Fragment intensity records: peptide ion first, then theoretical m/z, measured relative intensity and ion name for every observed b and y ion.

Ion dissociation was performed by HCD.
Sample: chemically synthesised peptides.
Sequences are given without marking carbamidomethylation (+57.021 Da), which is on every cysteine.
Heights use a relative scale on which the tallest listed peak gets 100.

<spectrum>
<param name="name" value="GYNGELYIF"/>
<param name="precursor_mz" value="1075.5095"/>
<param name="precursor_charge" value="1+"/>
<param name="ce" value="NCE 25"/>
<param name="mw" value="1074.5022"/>
<Mz>279.170 335.135 392.156 521.199 634.283 797.346 910.430</Mz>
<intensity>13 9 7 26 59 100 70</intensity>
<assignment>"y2" "b3" "b4" "b5" "b6" "b7" "b8"</assignment>
</spectrum>

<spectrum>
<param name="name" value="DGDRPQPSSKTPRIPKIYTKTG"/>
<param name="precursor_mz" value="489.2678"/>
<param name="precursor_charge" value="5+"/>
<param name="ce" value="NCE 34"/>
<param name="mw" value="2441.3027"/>
<Mz>173.056 177.087 222.596 271.122 285.150 288.083 305.182 335.151 341.692 383.678 406.230 444.184 501.640 530.651 541.237 559.661 569.293 587.652 592.012 637.385 669.295 682.377 687.909 751.956 795.472 838.988 887.515</Mz>
<intensity>43 91 13 12 13 12 48 21 11 6 55 77 11 27 23 67 81 17 100 52 83 27 54 24 31 38 8</intensity>
<assignment>"b2" "y2" "b4++" "b5++" "y5++" "b3" "y3" "b6++" "y6++" "b7++" "y4" "b4" "y13+++" "y14+++" "b5" "y15+++" "y5" "b16+++" "y16+++" "y11++" "b6" "y6" "y12++" "y13++" "y14++" "y15++" "y16++"</assignment>
</spectrum>

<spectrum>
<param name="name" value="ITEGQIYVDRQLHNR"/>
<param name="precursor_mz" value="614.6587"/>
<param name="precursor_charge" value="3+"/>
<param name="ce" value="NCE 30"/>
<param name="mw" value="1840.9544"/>
<Mz>175.119 215.139 412.236 469.749 519.284 529.262 600.815 657.357 721.387 749.897 805.409 814.419 864.942</Mz>
<intensity>2 17 8 3 4 2 17 15 8 52 7 97 100</intensity>
<assignment>"y1" "b2" "y6++" "y7++" "y8++" "b5" "y9++" "y10++" "y11++" "y12++" "b7" "y13++" "y14++"</assignment>
</spectrum>

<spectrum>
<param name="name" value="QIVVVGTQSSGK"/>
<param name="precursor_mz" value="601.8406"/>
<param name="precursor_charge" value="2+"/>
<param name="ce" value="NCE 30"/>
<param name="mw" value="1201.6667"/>
<Mz>147.113 204.134 242.150 291.166 341.218 378.198 440.287 506.257 607.305 664.326 763.394 862.463 961.531 1074.615</Mz>
<intensity>33 13 37 9 21 13 9 5 8 100 86 61 75 7</intensity>
<assignment>"y1" "y2" "b2" "y3" "b3" "y4" "b4" "y5" "y6" "y7" "y8" "y9" "y10" "y11"</assignment>
</spectrum>

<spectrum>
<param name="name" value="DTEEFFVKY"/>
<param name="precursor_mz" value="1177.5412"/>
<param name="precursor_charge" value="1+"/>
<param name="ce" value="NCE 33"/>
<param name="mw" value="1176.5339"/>
<Mz>217.082 310.176 346.124 409.245 475.167 556.313 622.235 703.381 769.304</Mz>
<intensity>14 55 24 12 100 15 83 8 39</intensity>
<assignment>"b2" "y2" "b3" "y3" "b4" "y4" "b5" "y5" "b6"</assignment>
</spectrum>

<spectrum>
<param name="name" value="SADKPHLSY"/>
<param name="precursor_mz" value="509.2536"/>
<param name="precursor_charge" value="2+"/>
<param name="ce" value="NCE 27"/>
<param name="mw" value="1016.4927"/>
<Mz>159.076 182.081 269.113 274.103 318.659 372.706 375.201 382.197 402.198 418.717 430.219 465.738 519.256 616.309 636.310 744.404 749.394 836.426 859.431 930.468</Mz>
<intensity>37 19 65 11 19 4 36 7 3 100 19 14 2 15 23 5 21 3 22 2</intensity>
<assignment>"b2" "y1" "y2" "b3" "b6++" "y6++" "b7++" "y3" "b4" "b8++" "y7++" "y8++" "y4" "y5" "b6" "y6" "b7" "b8" "y7" "y8"</assignment>
</spectrum>